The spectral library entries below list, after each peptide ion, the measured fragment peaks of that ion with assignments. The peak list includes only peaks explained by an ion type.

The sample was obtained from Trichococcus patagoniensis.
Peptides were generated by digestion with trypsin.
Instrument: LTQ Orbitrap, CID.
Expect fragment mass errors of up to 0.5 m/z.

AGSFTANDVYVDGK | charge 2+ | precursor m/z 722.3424
204.13 = 3 y2
319.20 = 26 y3
335.03 = 5 a4
400.18 = 3 y4-H2O
418.09 = 21 y4
464.10 = 7 b5
517.20 = 21 b6-H2O
535.03 = 14 b6
581.18 = 44 y5
649.28 = 36 b7
658.29 = 14 y12 2+
680.26 = 14 y6
713.27 = 100 parent-H2O 2+
845.09 = 22 b9-H2O
846.04 = 14 b9-H2O M+1
863.15 = 22 b9
909.25 = 58 y8
980.37 = 69 y9
1008.26 = 15 b10-H2O
1026.19 = 16 b10
1081.44 = 86 y10
1125.25 = 27 b11
1222.38 = 8 b12-H2O
1228.44 = 9 y11
1240.18 = 38 b12
Estimated probability: 99%

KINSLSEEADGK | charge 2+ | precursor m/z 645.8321
204.11 = 16 y2
242.01 = 14 b2
372.14 = 5 y4-H2O
390.16 = 16 y4
501.27 = 13 y5-H2O
556.13 = 5 b5
636.66 = 75 parent-H2O 2+
735.29 = 50 y7
755.39 = 8 b7-NH3
772.38 = 25 b7
848.26 = 23 y8
901.21 = 9 b8
917.37 = 3 y9-H2O
918.27 = 4 y9-NH3
935.25 = 23 y9
936.43 = 3 y9 M+1
1049.38 = 100 y10
1069.43 = 4 b10-H2O
1087.70 = 45 b10
1144.25 = 13 b11
1162.35 = 38 y11
Estimated probability: 99%

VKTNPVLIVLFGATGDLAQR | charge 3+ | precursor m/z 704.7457
374.46 = 7 y3
433.45 = 12 b8 2+
539.76 = 25 b10 2+
677.11 = 68 b13 2+
727.48 = 100 b14 2+
888.52 = 38 y9
905.40 = 30 b18 2+
964.65 = 40 b9
969.30 = 69 b19 2+
1077.54 = 49 b10
Estimated probability: 99%

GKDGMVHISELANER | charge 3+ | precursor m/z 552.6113
463.33 = 8 b9 2+
489.38 = 21 y4 or b5
494.80 = 20 b14 3+
527.72 = 26 b10 2+ or y14-H2O 3+
602.19 = 22 y5
678.39 = 48 y12 2+
725.38 = 8 b7
726.92 = 25 y13-H2O 2+
736.03 = 100 y13 2+
741.56 = 18 b14 2+
818.53 = 5 y7
931.69 = 4 y8
Estimated probability: 99%

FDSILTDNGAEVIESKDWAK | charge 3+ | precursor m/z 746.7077
350.03 = 4 b3
519.09 = 9 y4
657.79 = 9 y12-H2O 2+
659.39 = 9 b6-H2O or y18 3+
667.28 = 9 y12 2+
734.30 = 13 y6
781.85 = 13 y14 2+
792.41 = 4 b7
832.20 = 74 y15 2+
888.66 = 100 y16 2+
944.81 = 16 y17 2+
988.35 = 24 y18 2+
Estimated probability: 99%